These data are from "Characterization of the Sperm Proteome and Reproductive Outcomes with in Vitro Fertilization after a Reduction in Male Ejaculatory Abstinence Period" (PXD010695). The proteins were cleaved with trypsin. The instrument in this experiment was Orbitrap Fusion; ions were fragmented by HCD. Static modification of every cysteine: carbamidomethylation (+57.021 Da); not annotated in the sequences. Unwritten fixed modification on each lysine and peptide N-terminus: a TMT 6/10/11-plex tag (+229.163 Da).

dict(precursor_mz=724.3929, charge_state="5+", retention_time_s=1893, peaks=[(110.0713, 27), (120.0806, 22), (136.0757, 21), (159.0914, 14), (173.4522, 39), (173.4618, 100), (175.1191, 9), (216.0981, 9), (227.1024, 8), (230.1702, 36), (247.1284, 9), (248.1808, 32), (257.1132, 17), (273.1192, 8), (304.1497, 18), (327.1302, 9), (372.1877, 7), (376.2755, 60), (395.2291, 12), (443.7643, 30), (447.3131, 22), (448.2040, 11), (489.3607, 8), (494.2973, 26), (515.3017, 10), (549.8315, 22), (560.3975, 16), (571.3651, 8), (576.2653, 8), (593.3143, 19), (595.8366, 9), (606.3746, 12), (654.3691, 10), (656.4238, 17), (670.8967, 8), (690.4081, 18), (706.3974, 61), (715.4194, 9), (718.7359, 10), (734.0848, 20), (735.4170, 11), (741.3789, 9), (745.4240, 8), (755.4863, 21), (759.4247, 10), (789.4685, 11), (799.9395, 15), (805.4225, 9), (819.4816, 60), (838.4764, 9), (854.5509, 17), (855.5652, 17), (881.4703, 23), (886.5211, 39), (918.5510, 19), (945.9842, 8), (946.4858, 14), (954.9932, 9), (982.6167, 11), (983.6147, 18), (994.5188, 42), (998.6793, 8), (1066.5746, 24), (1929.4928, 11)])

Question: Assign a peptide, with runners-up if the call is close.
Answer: {"YAELLVSQGVVNQPEYEEEISKYDK": "secure"}

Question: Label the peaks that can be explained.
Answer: 376.2755 -> y1; 654.3691 -> y3; 549.8315 -> y5^2+; 606.3746 -> y6^2+; 670.8967 -> y7^2+; 735.4170 -> y8^2+; 799.9395 -> y9^2+; 881.4703 -> y10^2+; 945.9842 -> y11^2+; 994.5188 -> y12^2+; 593.3143 -> b3; 706.3974 -> b4; 819.4816 -> b5; 918.5510 -> b6; 273.1192 -> int SQG; 372.1877 -> int VSQG; 136.0757 -> immonium Y; 230.1702 -> tag ion; 946.4858 -> y11^2+ 13C

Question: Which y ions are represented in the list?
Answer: y1, y3, y5, y6, y7, y8, y9, y10, y11 and y12.

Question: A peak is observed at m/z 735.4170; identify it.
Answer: mz=735.4170; ion=y8^2+; description=the last 8 residues (EEISKYDK), charge 2+

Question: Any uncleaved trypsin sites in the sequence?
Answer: 1 missed: after K22.

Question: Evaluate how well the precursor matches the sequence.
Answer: The error is +4.4 ppm, given a calculated m/z of 724.3897.